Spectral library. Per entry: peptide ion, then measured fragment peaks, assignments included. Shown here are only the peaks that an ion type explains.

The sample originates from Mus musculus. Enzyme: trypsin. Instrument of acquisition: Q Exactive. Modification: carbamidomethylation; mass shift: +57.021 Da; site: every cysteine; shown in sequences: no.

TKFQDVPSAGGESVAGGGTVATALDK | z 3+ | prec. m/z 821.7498
102.056 109 "immonium E"
120.082 102 "immonium F"
129.103 454 "y1-H2O"
159.077 70 "SA internal"
159.114 124 "SV-CO internal"
187.072 68 "GE internal"
187.109 104 "SV internal"
216.100 67 "SAG internal"
230.152 111 "b2"
244.096 193 "QD internal"
262.142 314 "y2"
276.136 120 "FQ internal"
343.164 65 "QDV internal"
375.227 87 "y3"
391.164 120 "FQD internal"
446.263 254 "y4"
486.265 98 "y11-H2O++"
499.218 352 "PSAGGE internal"
505.277 70 "b4"
547.314 322 "y5"
603.279 82 "b5-NH3"
618.346 639 "y6"
620.301 109 "b5"
643.807 113 "b13-H2O++"
717.416 273 "y7"
719.377 635 "b6"
818.466 79 "y8"
875.492 224 "y9"
915.489 94 "y10-NH3"
932.514 487 "y10"
974.517 83 "b9"
989.535 988 "y11"
1060.565 999 "y12"
1286.598 100 "b13-H2O"
Reliability: confident

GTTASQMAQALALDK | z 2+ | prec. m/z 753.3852
129.104 90 "y1-H2O"
130.088 80 "y1-NH3"
141.067 67 "b2-H2O"
145.099 70 "TA-CO internal"
147.114 255 "y1"
159.078 106 "b2"
173.094 99 "TA internal"
185.129 90 "AL internal"
216.100 133 "SQ internal"
242.115 999 "b3-H2O"
256.168 87 "ALA internal"
260.126 329 "b3"
262.142 437 "y2"
271.142 114 "AQA internal"
313.155 472 "b4-H2O"
313.187 81 "QAL internal"
331.164 72 "b4"
375.226 411 "y3"
384.228 124 "AQAL internal"
446.265 582 "y4"
559.348 338 "y5"
630.389 411 "y6"
741.427 97 "y7-NH3"
758.443 119 "y7"
829.484 819 "y8"
960.529 627 "y9"
1071.561 121 "y10-NH3"
1175.617 412 "y11"
1246.654 90 "y12"
Reliability: confident